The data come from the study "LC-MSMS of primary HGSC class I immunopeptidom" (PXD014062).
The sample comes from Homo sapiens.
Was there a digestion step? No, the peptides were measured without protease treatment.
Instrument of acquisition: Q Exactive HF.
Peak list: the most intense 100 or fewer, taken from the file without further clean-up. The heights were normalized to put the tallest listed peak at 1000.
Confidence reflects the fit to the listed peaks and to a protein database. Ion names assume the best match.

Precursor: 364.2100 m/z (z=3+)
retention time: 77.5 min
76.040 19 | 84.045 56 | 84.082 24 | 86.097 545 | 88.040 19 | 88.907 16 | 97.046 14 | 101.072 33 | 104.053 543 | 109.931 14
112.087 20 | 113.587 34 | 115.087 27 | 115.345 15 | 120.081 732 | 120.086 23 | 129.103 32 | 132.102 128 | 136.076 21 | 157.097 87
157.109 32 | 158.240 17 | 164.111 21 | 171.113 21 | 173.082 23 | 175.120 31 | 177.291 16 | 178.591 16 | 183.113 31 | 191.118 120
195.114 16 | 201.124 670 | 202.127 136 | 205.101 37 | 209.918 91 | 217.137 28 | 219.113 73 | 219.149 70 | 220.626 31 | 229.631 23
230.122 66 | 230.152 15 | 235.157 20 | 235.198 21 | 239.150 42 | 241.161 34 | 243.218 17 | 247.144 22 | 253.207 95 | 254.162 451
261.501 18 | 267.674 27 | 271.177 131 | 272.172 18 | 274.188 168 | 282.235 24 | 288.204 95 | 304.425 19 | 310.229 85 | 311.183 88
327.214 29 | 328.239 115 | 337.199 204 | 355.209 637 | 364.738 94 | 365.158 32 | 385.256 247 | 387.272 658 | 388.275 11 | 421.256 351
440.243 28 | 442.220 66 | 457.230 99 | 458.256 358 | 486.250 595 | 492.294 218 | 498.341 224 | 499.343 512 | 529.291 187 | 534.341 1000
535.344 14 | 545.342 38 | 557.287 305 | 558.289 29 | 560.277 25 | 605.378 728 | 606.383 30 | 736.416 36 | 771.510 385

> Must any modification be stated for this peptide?
No, nothing to report.

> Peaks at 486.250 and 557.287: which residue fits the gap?
The observed gap, 71.037, agrees with the residue mass of alanine (A), 71.037.

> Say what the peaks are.
ion	m/z
y1 +L	132.10
y2 +R	288.20
y3 +V	387.27
y4 +F	534.34
y4²⁺	267.67
y5 +A	605.38
y6 +M	736.42
b2 +RP	254.16
b3 +T	355.21
b4 +M	486.25
b5 +A	557.29
y2-NH3	271.18
b3-H2O	337.20
a3	327.21
a4	458.26
a5	529.29
AF-CO internal	191.12
AF internal	219.11
FV-CO internal	219.15
FV internal	247.14
Imm-L/I	86.10
Imm-M	104.05
Imm-R-NH3	112.09
Imm-F	120.08
y3 13C	388.28
y4 13C	535.34
b5 13C	558.29
y5 13C	606.38

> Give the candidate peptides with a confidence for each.
RPTMAFVRL
Assignment confidence: almost certain